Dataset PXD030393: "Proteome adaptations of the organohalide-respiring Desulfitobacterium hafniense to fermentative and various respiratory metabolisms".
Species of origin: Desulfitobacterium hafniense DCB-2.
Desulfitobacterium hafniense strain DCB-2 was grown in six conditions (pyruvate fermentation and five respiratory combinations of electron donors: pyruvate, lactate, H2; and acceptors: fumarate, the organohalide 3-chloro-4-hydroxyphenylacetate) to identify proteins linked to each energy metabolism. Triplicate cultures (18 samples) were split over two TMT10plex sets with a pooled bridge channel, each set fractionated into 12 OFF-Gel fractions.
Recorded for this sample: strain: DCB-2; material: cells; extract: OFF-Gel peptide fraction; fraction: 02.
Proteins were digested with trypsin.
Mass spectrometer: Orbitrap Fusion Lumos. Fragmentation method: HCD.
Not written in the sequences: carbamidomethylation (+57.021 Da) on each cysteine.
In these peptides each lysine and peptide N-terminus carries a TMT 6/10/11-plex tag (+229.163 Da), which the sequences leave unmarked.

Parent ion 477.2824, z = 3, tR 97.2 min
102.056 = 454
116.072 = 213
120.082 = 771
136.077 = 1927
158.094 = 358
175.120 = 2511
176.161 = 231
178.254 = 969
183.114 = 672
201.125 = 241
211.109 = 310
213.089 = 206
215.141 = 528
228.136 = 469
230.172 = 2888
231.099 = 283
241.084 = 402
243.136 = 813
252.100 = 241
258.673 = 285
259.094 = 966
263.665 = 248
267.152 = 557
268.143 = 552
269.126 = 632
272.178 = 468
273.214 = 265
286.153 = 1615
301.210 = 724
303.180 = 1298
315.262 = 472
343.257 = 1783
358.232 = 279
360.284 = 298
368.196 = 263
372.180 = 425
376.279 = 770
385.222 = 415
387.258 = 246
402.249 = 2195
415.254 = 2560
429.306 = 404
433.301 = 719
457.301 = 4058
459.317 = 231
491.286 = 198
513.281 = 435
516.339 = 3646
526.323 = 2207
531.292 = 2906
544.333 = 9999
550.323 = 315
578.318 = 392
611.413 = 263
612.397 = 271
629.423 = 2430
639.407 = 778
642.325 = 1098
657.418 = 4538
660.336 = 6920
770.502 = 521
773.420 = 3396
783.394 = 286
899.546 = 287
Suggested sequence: LNSLIEEVQR
Est. probability: 99%
Formula: C59[13C]4H109N16[15N]O20
Explained intensity: 80%
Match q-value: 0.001
Protein match: Initiation-control protein YabA (Dhaf_0063, B8FY27)
Residues: 15-24
Organism: Desulfitobacterium hafniense
Measured neutral mass: 1428.825 Da
Fragment ions:
102.056 = 454 <immonium E>
116.072 = 213 <?>
120.082 = 771 <?>
136.077 = 1927 <?>
158.094 = 358 <y1-NH3>
175.120 = 2511 <y1>
176.161 = 231 <?>
178.254 = 969 <?>
183.114 = 672 <int SL-H2O>
201.125 = 241 <int SL>
211.109 = 310 <?>
213.089 = 206 <?>
215.141 = 528 <int IE-CO>
228.136 = 469 <int VQ>
230.172 = 2888 <whole tag>
231.099 = 283 <int EE-CO>
241.084 = 402 <int EE-H2O>
243.136 = 813 <int IE>
252.100 = 241 <?>
258.673 = 285 <?>
259.094 = 966 <int EE>
263.665 = 248 <?>
267.152 = 557 <?>
268.143 = 552 <?>
269.126 = 632 <?>
272.178 = 468 <?>
273.214 = 265 <?>
286.153 = 1615 <y2-NH3>
301.210 = 724 <?>
303.180 = 1298 <y2>
315.262 = 472 <a1>
343.257 = 1783 <b1>
358.232 = 279 <?>
360.284 = 298 <?>
368.196 = 263 <?>
372.180 = 425 <int IEE>
376.279 = 770 <?>
385.222 = 415 <y3-NH3>
387.258 = 246 <?>
402.249 = 2195 <y3>
415.254 = 2560 <?>
429.306 = 404 <a2>
433.301 = 719 <?>
457.301 = 4058 <b2>
459.317 = 231 <?>
491.286 = 198 <?>
513.281 = 435 <y4-H2O>
516.339 = 3646 <a3>
526.323 = 2207 <b3-H2O>
531.292 = 2906 <y4>
544.333 = 9999 <b3>
550.323 = 315 <?>
578.318 = 392 <?>
611.413 = 263 <?>
612.397 = 271 <?>
629.423 = 2430 <a4>
639.407 = 778 <b4-H2O>
642.325 = 1098 <y5-H2O>
657.418 = 4538 <b4>
660.336 = 6920 <y5>
770.502 = 521 <b5>
773.420 = 3396 <y6>
783.394 = 286 <?>
899.546 = 287 <b6>